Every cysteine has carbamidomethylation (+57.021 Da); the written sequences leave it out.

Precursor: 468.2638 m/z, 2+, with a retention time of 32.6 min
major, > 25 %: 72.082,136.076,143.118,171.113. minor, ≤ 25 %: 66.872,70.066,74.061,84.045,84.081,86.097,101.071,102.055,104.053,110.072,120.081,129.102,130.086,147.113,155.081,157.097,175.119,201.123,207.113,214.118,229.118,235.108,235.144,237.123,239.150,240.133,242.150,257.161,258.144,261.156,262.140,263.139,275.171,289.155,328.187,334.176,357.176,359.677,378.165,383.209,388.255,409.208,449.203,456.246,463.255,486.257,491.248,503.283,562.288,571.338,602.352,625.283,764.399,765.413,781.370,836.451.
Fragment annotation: y1 +K = 147.113, y2 +Q = 275.171, y3 +L = 388.255, y4 +D = 503.283, y5 +V = 602.352, y6 +Y = 765.413, y6²⁺ = 383.209, y7 +A = 836.451, b2 +VA = 171.113, b3 +Y = 334.176, y1-H2O = 129.102, y1-NH3 = 130.086, y2-H2O = 257.161, y2-NH3 = 258.144, y4-NH3 = 486.257, a2 = 143.118, internal DL-CO = 201.123, internal AY-CO = 207.113, internal DL = 229.118, internal AY = 235.108, internal YV-CO = 235.144, internal LQ = 242.150, internal YV = 263.139, internal VDL = 328.187, internal DLQ = 357.176, internal YVD = 378.165, internal AYVD = 449.203, internal VDLQ = 456.246, internal YVDL = 491.248, imm. V = 72.082, imm. Q-NH3 = 84.045, imm. K-NH3 = 84.081, imm. L/I = 86.097, imm. Q = 101.071, imm. Y = 136.076
Putative peptide: VAYVDLQK, probability 0.99
Elemental formula: C43H70N10O13 | Calculated mass: 934.5124 Da | Share of listed intensity explained: 87% | Bond coverage: 7 of 7 | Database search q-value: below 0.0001 | Organism: Myxococcus xanthus | Observed mass: 934.513 Da
Likely interfering peptide: GVGVTDFDK/2 at m/z 469.24, with b2 = 157.097, b3 = 214.118, y2 = 262.140, y3 = 409.208, y5 = 625.283, y7 = 781.370

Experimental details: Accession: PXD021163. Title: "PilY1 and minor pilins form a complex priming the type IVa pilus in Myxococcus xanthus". In terms of species, the sample is from Myxococcus xanthus DK 1622. Experimental condition: strain: DK1622 derivative. Peptides were produced with trypsin as the protease. Spectra were acquired on Q Exactive.